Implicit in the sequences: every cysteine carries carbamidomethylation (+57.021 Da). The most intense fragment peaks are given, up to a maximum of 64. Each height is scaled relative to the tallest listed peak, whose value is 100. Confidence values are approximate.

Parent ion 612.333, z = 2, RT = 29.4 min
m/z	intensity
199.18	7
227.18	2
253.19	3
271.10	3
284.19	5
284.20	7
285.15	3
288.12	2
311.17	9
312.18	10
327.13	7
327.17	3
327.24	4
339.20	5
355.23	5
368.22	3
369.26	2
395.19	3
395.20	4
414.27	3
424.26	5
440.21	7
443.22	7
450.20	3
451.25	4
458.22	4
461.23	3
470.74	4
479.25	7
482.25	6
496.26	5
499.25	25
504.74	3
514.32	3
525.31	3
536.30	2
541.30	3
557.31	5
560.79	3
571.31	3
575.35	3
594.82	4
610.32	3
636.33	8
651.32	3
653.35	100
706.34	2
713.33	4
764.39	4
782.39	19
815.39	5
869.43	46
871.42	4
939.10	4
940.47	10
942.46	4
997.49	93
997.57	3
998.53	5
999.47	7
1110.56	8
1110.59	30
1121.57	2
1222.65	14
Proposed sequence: LLGASEPLMHR, probability 99%
PTMs: none
Molecular formula: C53H90N16O15S
Calculated monoisotopic mass: 1222.6492 Da
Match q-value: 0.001
Source protein: Alanine--tRNA ligase (alaS, Q9A5C1)
Residues: 315-325
Observed mass: 1222.651 Da
Peptide ends: one end was not made by the enzyme
Labelled peaks: 199.18: a2; 227.18: b2; 284.20: b3; 288.12: int(ASE); 312.18: y2; 355.23: b4; 424.26: b5-H2O; 443.22: y3; 470.74: y8 2+; 479.25: int(PLMH); 499.25: y9 2+; 571.31: b6; 636.33: y5-NH3; 653.35: y5; 764.39: y6-H2O; 782.39: y6; 869.43: y7; 940.47: y8; 997.49: y9; 1110.59: y10

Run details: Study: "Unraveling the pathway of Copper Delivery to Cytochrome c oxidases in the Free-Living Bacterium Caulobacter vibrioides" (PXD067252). The biological material was derived from Caulobacter vibrioides NA1000. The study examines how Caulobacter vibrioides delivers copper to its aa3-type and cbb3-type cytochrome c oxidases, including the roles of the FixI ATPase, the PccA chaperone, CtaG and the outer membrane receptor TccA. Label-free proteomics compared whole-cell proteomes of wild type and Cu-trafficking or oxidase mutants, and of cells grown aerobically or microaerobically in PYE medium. The sample: strain: NA1000; material: whole cells. Digest: trypsin. Tandem mass spectra were obtained on timsTOF Pro.